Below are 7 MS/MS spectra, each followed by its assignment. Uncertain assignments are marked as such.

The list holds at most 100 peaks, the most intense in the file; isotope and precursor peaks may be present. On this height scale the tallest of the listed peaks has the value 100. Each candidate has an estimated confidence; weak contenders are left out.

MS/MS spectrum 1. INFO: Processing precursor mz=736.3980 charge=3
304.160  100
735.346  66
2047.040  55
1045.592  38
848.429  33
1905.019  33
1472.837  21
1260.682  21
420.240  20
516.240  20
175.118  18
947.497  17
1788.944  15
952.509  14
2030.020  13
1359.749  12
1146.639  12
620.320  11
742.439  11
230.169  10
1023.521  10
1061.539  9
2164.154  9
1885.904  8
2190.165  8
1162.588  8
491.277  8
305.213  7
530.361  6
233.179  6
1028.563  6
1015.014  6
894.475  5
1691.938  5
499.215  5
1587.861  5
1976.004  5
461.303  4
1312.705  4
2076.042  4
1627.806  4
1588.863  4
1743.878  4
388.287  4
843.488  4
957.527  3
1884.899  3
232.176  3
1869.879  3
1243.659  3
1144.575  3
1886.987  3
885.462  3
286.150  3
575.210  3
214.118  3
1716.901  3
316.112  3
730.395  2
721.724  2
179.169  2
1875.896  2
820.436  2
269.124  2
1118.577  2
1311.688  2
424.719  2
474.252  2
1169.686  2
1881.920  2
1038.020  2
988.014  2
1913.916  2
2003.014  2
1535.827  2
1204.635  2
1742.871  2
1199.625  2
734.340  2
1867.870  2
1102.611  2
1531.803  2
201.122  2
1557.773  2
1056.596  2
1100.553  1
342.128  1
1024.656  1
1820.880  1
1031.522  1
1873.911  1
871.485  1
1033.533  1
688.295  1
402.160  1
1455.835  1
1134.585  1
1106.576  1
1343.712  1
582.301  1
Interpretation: (+304.21)-DAEDIVNTPK(+304.21)PDER
ID confidence: very high
Fragment assignments:
m/z 304.160: y2
m/z 1045.592: y6
m/z 848.429: b5
m/z 1472.837: y10
m/z 1260.682: y8
m/z 420.240: b1
m/z 516.240: y4
m/z 175.118: y1
m/z 947.497: b6
m/z 952.509: b12^2
m/z 1359.749: y9
m/z 1146.639: y7
m/z 620.320: b3
m/z 742.439: internal PK(+304.21)PD
m/z 1061.539: b7
m/z 1162.588: b8
m/z 491.277: b2
m/z 305.213: whole tag
m/z 530.361: internal PK(+304.21)
m/z 1028.563: y6-NH3
m/z 894.475: y13^2
m/z 1691.938: b10
m/z 499.215: y4-NH3
m/z 1587.861: y11
m/z 1588.863: y11 13C
m/z 1243.659: y8-NH3
m/z 1144.575: b8-H2O
m/z 1886.987: b12-NH3
m/z 885.462: y13-H2O^2
m/z 286.150: y2-H2O
m/z 214.118: internal VN
m/z 1716.901: y12
m/z 316.112: internal AED
m/z 730.395: precursor-H2O^3
m/z 820.436: a5
m/z 342.128: internal PDE
m/z 871.485: internal PK(+304.21)PDE
m/z 402.160: y3-NH3
m/z 1134.585: a8

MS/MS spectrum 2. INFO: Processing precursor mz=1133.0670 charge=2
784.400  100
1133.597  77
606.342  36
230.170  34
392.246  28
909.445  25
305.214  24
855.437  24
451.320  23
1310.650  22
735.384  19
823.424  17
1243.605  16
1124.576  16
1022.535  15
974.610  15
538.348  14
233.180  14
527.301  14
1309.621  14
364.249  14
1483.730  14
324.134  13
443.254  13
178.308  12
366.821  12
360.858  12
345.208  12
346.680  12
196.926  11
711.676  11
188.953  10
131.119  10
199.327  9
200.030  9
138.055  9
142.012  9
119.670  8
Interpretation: [+304.2071]-SVDESSLTGETAPC[+45.9877]SK[+304.2071]
ID confidence: high
Fragment assignments:
m/z 784.400: y4
m/z 606.342: b3
m/z 392.246: b1
m/z 909.445: b6
m/z 305.214: whole tag
m/z 855.437: y5
m/z 451.320: y1
m/z 735.384: b4
m/z 1243.605: y9
m/z 1022.535: b7
m/z 538.348: y2
m/z 364.249: a1

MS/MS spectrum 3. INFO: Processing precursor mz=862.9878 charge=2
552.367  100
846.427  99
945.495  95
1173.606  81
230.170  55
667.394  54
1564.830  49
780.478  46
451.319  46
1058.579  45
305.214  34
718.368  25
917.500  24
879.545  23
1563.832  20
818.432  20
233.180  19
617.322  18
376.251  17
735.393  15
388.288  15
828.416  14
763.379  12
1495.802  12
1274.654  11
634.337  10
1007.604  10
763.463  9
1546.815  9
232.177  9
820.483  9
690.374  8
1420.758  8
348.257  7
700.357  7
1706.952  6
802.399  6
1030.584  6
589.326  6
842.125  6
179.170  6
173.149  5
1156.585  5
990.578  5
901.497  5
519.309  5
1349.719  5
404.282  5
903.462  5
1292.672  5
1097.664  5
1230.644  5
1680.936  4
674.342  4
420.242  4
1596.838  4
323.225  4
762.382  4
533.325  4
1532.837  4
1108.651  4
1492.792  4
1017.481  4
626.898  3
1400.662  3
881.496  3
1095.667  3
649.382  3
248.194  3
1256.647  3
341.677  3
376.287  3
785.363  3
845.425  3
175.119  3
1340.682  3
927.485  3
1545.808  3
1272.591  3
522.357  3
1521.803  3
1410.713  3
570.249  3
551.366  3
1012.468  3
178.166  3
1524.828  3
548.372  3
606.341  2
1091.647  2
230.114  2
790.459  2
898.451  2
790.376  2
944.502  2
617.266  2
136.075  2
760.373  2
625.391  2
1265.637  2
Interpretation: (+304.21)-AD(-18.01)GSTQVIDTK(+304.21)
ID confidence: low
Also possible: (+304.21)-ADGS(-18.01)TQVIDTK(+304.21) [very low]
Fragment assignments under the best match:
m/z 552.367: y2
m/z 846.427: b6
m/z 945.495: b7
m/z 1173.606: b9
m/z 667.394: y3
m/z 780.478: y4
m/z 451.319: y1
m/z 1058.579: b8
m/z 305.214: whole tag
m/z 718.368: b5
m/z 917.500: a7
m/z 879.545: y5
m/z 818.432: a6
m/z 617.322: b4
m/z 376.251: b1
m/z 828.416: b6-H2O
m/z 1274.654: b10
m/z 1007.604: y6
m/z 690.374: a5
m/z 348.257: a1
m/z 700.357: b5-H2O
m/z 1030.584: a8
m/z 589.326: a4
m/z 1156.585: b9-NH3
m/z 990.578: y6-NH3
m/z 1349.719: y10
m/z 1108.651: y7
m/z 649.382: y3-H2O
m/z 1256.647: b10-H2O
m/z 927.485: b7-H2O
m/z 230.114: internal TQ

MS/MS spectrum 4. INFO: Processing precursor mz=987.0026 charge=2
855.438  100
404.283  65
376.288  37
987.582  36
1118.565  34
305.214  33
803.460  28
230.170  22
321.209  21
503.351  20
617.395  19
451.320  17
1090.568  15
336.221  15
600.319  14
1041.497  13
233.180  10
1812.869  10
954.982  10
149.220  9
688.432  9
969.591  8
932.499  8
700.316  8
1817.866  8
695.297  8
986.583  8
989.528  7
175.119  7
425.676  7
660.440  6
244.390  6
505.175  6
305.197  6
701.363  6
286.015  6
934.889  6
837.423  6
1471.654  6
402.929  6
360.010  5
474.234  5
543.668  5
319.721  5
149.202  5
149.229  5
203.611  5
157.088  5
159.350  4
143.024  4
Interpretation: [+304.2071]-VVNADEGEPGTC[+45.9877]K[+304.2071]
ID confidence: high
Fragment assignments:
m/z 855.438: y5
m/z 404.283: b1
m/z 376.288: a1
m/z 1118.565: b8
m/z 305.214: whole tag
m/z 803.460: b5
m/z 503.351: b2
m/z 617.395: b3
m/z 451.320: y1
m/z 1090.568: a8
m/z 600.319: y2
m/z 1041.497: y7
m/z 688.432: b4
m/z 932.499: b6
m/z 989.528: b7
m/z 660.440: a4
m/z 701.363: y3
m/z 837.423: y5-H2O

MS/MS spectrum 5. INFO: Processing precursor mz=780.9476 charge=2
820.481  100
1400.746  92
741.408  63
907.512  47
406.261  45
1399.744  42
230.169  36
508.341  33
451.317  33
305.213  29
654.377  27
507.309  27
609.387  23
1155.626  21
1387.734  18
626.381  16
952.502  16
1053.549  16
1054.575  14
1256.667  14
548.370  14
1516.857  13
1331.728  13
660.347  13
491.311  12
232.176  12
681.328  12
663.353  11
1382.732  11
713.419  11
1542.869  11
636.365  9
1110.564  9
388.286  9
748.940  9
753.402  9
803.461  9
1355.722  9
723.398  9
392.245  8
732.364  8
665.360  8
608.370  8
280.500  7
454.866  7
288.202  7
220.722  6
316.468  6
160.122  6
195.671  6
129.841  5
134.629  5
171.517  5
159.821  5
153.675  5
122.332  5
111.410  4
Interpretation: (+304.21)-TTFSPNTGK(+304.21)
ID confidence: very high
Fragment assignments:
m/z 820.481: y5
m/z 741.408: b4
m/z 907.512: y6
m/z 406.261: b1
m/z 508.341: y2
m/z 451.317: y1
m/z 305.213: whole tag
m/z 654.377: b3
m/z 507.309: b2
m/z 609.387: y3
m/z 1155.626: y8
m/z 626.381: a3
m/z 952.502: b6
m/z 1053.549: b7
m/z 1054.575: y7
m/z 491.311: y2-NH3
m/z 636.365: b3-H2O
m/z 1110.564: b8
m/z 803.461: y5-NH3
m/z 723.398: b4-H2O

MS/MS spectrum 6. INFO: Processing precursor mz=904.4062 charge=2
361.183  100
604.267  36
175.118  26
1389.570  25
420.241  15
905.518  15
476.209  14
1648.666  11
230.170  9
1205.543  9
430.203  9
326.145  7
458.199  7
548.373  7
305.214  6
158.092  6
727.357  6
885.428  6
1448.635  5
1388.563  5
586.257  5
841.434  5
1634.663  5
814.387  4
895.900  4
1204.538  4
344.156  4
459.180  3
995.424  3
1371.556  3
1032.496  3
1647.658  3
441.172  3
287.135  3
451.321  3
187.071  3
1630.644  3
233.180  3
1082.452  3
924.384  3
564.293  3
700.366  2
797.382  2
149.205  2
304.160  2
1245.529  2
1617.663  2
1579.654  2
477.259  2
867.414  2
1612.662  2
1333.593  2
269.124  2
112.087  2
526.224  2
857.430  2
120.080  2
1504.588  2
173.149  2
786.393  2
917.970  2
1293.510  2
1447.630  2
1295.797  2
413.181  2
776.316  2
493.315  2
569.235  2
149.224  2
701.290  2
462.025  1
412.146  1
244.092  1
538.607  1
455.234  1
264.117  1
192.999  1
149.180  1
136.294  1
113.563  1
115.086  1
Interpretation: (+304.21)-DGSYSAFGDQN(+0.98)GER
ID confidence: very high
Fragment assignments:
m/z 361.183: y3
m/z 604.267: y5
m/z 175.118: y1
m/z 420.241: b1
m/z 476.209: y4
m/z 458.199: y4-H2O
m/z 305.214: whole tag
m/z 158.092: y1-NH3
m/z 727.357: b4
m/z 885.428: b6
m/z 1388.563: y13
m/z 586.257: y5-H2O
m/z 814.387: b5
m/z 895.900: precursor-NH3^2
m/z 1204.538: b9
m/z 344.156: y3-NH3
m/z 459.180: y4-NH3
m/z 1371.556: y13-NH3
m/z 1032.496: b7
m/z 287.135: y2-NH3
m/z 187.071: internal GE
m/z 564.293: b3
m/z 304.160: y2
m/z 477.259: b2
m/z 867.414: b6-H2O
m/z 112.087: imm R-NH3
m/z 857.430: a6
m/z 120.080: imm F
m/z 786.393: a5
m/z 1447.630: b11
m/z 776.316: y7
m/z 701.290: y6-H2O
m/z 244.092: internal DQ

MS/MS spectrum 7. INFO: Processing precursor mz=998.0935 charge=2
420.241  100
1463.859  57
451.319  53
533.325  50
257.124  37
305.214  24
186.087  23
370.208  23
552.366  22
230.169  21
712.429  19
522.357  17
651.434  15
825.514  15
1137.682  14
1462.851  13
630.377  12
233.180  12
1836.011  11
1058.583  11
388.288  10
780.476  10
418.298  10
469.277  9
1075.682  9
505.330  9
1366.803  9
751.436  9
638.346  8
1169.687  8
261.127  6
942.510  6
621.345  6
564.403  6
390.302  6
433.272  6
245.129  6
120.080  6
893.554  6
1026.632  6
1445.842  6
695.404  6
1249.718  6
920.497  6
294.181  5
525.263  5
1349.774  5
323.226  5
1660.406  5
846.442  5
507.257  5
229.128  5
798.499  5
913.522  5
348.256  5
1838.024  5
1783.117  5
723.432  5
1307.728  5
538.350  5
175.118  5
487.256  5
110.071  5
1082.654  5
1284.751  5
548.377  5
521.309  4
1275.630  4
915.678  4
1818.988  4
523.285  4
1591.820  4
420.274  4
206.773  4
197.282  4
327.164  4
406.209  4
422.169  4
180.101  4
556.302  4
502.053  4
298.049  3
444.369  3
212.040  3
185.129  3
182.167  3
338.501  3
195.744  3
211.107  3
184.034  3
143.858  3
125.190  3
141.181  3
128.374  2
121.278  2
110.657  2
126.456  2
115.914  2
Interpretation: (+304.21)-DLPPVSGSIIW(+3.99)AK(+304.21)
ID confidence: high
Fragment assignments:
m/z 420.241: b1
m/z 451.319: y1
m/z 533.325: b2
m/z 305.214: whole tag
m/z 712.429: y3
m/z 522.357: y2
m/z 825.514: y4
m/z 1462.851: y11
m/z 630.377: b3
m/z 505.330: a2
m/z 1169.687: y8
m/z 1445.842: y11-NH3
m/z 695.404: y3-NH3
m/z 294.181: internal PPV
m/z 525.263: internal PPVSGS
m/z 913.522: b6
m/z 1082.654: y7

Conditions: Species sampled: Mus musculus. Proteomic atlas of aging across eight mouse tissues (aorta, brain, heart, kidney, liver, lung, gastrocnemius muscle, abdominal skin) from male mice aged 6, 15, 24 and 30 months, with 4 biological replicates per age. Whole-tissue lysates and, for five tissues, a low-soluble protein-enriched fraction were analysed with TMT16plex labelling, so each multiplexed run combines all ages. For digestion, trypsin was used. Source instrument: Orbitrap Fusion Lumos.